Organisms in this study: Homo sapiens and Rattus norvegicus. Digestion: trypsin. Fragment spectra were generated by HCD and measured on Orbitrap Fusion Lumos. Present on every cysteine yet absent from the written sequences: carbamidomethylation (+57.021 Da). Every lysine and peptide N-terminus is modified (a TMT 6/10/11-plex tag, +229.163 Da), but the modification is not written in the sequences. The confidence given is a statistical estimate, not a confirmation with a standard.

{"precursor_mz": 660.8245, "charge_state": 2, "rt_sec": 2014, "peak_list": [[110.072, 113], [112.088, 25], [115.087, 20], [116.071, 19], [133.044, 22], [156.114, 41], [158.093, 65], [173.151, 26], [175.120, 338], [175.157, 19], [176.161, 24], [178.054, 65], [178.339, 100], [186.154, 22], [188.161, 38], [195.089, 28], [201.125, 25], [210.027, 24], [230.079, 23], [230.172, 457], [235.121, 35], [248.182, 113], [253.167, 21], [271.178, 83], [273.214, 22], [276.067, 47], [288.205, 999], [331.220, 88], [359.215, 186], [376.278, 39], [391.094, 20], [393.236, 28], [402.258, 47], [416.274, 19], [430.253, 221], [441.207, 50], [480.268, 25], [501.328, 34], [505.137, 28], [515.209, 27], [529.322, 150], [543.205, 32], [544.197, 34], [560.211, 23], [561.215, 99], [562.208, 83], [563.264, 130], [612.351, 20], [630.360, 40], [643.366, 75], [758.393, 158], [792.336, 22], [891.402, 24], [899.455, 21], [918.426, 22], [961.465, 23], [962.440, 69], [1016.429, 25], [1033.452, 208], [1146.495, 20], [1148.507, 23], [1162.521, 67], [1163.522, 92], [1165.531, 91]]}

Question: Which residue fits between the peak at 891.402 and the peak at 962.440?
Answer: The difference is 71.038, which corresponds to alanine (A), residue mass 71.037.

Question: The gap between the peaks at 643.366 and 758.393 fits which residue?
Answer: Here the gap is 115.027, a match for aspartate (D) with its residue mass of 115.027.

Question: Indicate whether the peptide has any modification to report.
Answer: None.

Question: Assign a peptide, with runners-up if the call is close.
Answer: EAVNDCDIR - confident, 99%

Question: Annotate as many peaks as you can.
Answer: 112.088 is Imm-R-NH3, 133.044 is Imm-C(cam), 158.093 is y1-NH3, 175.120 is y1, 230.079 is internal ND, 230.172 is cleaved tag, 271.178 is y2-NH3, 276.067 is internal DC, 288.205 is y2, 331.220 is a1, 359.215 is b1, 391.094 is internal DCD, 402.258 is a2, 430.253 is b2, 501.328 is a3, 505.137 is internal NDCD, 529.322 is b3, 563.264 is y4, 643.366 is b4, 758.393 is b5, 792.336 is y6, 891.402 is y7, 918.426 is b6, 962.440 is y8, 1016.429 is b7-NH3, 1033.452 is b7